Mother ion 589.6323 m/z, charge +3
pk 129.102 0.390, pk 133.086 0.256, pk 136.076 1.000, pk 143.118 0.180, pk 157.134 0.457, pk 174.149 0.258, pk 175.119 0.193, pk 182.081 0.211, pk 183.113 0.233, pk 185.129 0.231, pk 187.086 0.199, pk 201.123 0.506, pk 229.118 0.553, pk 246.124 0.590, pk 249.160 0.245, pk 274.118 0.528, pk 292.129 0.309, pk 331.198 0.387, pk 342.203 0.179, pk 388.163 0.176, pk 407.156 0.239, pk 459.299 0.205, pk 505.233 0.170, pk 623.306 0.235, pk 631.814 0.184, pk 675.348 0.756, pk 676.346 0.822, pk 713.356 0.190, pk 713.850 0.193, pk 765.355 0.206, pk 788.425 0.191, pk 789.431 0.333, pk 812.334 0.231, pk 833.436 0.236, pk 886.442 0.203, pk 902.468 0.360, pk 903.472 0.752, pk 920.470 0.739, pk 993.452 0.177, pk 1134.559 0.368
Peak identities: 331.198 = y(3) | 459.299 = y(4) | 833.436 = y(8) | 920.470 = y(9) | 1134.559 = y(11) | 631.814 = y(12)^2 | 713.356 = y(13)^2 | 229.118 = b(2) | 342.203 = b(3) | 129.102 = y(1)-H2O | 902.468 = y(9)-H2O | 623.306 = y(12)-NH3^2 | 201.123 = a(2) | 407.156 = YQN(+0.98) internal | 136.076 = Imm-Y
Putative peptide: LDLYQN(+0.98)VSSATDKPSK
Probability correct: 0.95
Alternative assignments: none in contention
Calculated monoisotopic mass: 1765.8734 Da; Matched intensity: 42%; Bond coverage: 8 of 15; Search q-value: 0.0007; Organism: Cricetulus griseus; Residues the ladder does not order: L1-D2, N6-V7, S9-D12, P14-K16

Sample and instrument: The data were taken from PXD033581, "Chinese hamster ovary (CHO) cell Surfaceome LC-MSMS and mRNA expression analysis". The origin of the sample is Cricetulus griseus. Cell surface glycans oxidised with periodate, labelled with biocytin hydrazide; lysis, trypsin digestion, streptavidin capture of glycopeptides, PNGaseF release; nano-LC-ESI-MS/MS on Q Exactive HF-X. Sample conditions: strain: CHO cells; material: cells; extract: cell surface capture N-glycopeptides (biotin hydrazide, streptavidin, PNGaseF release). The protein sample was treated with trypsin for digestion. MS used: Q Exactive HF-X.